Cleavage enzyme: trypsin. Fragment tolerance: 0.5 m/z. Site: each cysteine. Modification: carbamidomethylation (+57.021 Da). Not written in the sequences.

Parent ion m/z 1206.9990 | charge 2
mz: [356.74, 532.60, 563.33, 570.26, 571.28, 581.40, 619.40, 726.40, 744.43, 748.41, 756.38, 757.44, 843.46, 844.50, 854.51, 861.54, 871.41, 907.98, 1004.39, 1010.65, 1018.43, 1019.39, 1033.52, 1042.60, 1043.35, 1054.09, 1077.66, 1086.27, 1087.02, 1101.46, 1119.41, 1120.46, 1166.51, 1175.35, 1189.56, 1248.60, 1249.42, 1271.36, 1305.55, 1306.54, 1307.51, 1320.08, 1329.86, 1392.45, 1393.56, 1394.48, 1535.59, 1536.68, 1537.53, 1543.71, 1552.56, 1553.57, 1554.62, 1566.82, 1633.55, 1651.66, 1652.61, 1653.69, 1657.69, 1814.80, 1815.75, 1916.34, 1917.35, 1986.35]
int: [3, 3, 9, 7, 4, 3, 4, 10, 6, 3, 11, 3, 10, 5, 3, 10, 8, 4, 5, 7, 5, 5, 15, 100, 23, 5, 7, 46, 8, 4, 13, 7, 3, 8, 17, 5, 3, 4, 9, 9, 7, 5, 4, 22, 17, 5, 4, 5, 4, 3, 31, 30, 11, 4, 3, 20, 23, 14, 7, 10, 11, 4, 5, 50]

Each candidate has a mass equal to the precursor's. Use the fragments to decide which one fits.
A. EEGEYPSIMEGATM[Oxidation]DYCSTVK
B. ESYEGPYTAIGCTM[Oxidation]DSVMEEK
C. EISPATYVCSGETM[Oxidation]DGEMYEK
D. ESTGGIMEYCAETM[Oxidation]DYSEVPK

EISPATYVCSGETM[Oxidation]DGEMYEK, listed as C. A count of matched b and y ions gives 7 for A, 0 for B, 17 for C and 0 for D.

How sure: 0.99
Assignments: 1042.60: y18++, 1086.27: y19++, 1552.56: y13, 1553.57: y13 13C, 1652.61: y14 13C, 1392.45: y12, 1651.66: y14, 1393.56: y12 13C, 1033.52: y18-H2O++, 1119.41: y9, 756.38: y6, 1815.75: y15 13C, 1814.80: y15, 861.54: b8, 843.46: b8-H2O, 1305.55: y11, 1306.54: y11 13C, 871.41: y7, 1120.46: y9 13C, 570.26: y4, 1657.69: b15, 744.43: b7-H2O, 1248.60: y10, 1536.68: y13-NH3 13C, 844.50: b8-H2O 13C, 1018.43: y8, 1535.59: y13-NH3, 1101.46: y9-H2O, 907.98: y15++, 757.44: y6 13C, 1249.42: y10 13C, 581.40: b6-H2O